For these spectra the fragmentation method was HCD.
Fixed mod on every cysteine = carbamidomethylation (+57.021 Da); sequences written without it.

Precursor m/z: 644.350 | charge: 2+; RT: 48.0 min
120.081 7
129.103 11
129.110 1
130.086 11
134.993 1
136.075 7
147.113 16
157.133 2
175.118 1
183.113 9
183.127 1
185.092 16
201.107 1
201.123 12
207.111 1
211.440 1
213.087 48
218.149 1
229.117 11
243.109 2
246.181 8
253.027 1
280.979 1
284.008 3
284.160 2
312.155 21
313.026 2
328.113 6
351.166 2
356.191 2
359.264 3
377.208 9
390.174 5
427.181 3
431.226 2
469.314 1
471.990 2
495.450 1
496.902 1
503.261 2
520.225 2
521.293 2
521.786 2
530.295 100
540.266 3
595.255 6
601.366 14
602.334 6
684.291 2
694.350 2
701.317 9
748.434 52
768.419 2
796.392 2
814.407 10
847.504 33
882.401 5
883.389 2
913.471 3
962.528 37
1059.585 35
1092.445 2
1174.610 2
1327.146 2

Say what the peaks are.
m/z 147.113: y1 +K
m/z 246.181: y2 +V
m/z 359.264: y3 +I
m/z 601.366: y5 +NQ
m/z 748.434: y6 +F
m/z 847.504: y7 +V
m/z 962.528: y8 +D
m/z 1059.585: y9 +P
m/z 530.295: y9(2+)
m/z 1174.610: y10 +D
m/z 229.117: b2 +LD
m/z 540.266: b5 +PDV
m/z 129.103: y1-H2O
m/z 130.086: y1-NH3
m/z 469.314: y4-H2O
m/z 521.293: y9-H2O(2+)
m/z 521.786: y9-NH3(2+)
m/z 201.123: a2
m/z 185.092: internal DP-CO
m/z 213.087: internal DP
m/z 243.109: internal NQ
m/z 312.155: internal PDV
m/z 328.113: internal DPD
m/z 356.191: internal NQI
m/z 390.174: internal FNQ
m/z 427.181: internal DPDV
m/z 503.261: internal FNQI
m/z 120.081: Imm-F

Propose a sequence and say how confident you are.
LDPDVFNQIVK
Est. probability: 99%